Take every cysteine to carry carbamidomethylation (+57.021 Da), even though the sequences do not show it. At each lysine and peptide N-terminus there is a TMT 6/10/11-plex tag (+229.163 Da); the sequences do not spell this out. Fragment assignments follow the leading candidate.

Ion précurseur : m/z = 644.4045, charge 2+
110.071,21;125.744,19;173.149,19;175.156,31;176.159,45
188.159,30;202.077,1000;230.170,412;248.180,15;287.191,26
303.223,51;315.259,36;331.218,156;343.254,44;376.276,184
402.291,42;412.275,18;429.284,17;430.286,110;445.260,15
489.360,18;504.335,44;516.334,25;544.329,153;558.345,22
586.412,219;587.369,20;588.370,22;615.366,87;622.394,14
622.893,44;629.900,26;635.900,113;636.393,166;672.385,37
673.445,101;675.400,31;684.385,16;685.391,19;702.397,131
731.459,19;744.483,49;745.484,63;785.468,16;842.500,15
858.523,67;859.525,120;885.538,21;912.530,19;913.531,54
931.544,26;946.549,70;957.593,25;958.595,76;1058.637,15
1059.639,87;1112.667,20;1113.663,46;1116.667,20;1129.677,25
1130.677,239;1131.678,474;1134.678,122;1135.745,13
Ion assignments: 376.276 is y1; 489.360 is y2; 586.412 is y3; 673.445 is y4; 744.483 is y5; 858.523 is y6; 957.593 is y7; 331.218 is b1; 430.286 is b2; 544.329 is b3; 615.366 is b4; 702.397 is b5; 912.530 is b7; 412.275 is b2-H2O; 684.385 is b5-H2O; 303.223 is a1; 402.291 is a2; 516.334 is a3; 587.369 is a4; 230.170 is cleaved tag
Top candidate: TVNASPLK 0.99
Mods: only the fixed ones
Theoretical neutral mass: 1286.7964 Da
Source protein: PorT family protein (EU348_10875, A0A411DMS7)
Precursor neutral mass: 1286.794 Da
Order not fixed by the main ion series: none

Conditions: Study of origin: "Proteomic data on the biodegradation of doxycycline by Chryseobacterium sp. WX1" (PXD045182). Derived from Chryseobacterium sp. P567. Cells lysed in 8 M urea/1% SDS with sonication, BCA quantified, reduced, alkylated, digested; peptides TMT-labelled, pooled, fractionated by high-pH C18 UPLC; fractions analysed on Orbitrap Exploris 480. Experimental condition: strain: WX1; material: cells; time: 24 h; medium: doxycycline degradation medium. The digesting enzyme was trypsin. Tandem mass spectra were obtained on Orbitrap Exploris 480 by means of HCD fragmentation.